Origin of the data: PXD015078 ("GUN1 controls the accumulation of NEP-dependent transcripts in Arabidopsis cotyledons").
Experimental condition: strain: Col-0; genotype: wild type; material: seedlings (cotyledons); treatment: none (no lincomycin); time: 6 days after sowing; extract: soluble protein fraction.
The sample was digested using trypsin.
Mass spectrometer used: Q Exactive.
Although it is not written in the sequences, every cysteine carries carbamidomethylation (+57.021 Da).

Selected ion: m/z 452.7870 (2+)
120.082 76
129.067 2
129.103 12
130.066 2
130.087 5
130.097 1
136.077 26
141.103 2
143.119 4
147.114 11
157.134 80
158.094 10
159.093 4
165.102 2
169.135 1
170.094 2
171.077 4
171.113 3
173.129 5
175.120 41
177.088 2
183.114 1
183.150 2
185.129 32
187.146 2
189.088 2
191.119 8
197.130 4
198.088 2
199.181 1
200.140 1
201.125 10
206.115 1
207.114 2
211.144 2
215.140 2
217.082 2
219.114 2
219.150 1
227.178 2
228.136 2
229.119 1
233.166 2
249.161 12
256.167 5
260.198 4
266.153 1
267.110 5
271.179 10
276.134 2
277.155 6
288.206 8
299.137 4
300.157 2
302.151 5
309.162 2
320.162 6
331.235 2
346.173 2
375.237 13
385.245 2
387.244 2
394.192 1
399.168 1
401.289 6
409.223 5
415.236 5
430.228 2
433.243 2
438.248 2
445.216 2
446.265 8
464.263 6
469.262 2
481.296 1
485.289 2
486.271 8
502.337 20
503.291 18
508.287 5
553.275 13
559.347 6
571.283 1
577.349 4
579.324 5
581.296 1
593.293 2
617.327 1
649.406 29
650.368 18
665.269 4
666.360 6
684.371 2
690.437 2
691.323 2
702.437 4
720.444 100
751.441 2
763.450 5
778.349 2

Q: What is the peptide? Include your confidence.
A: AIAFTILR
Estimated probability: 99%

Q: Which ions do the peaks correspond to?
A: [(720.44, "y6"), (157.13, "a2"), (120.08, "F immonium"), (175.12, "y1"), (185.13, "b2"), (649.41, "y5"), (502.34, "y4"), (158.09, "y1-NH3"), (271.18, "y2-NH3"), (191.12, "internal AF-CO"), (486.27, "b5-H2O"), (288.21, "y2"), (401.29, "y3"), (320.16, "internal AFT"), (256.17, "b3"), (302.15, "internal AFT-H2O"), (702.44, "y6-H2O"), (197.13, "internal TI-H2O"), (219.11, "internal AF"), (215.14, "internal TI"), (187.15, "internal TI-CO"), (227.18, "internal IL"), (199.18, "internal IL-CO")]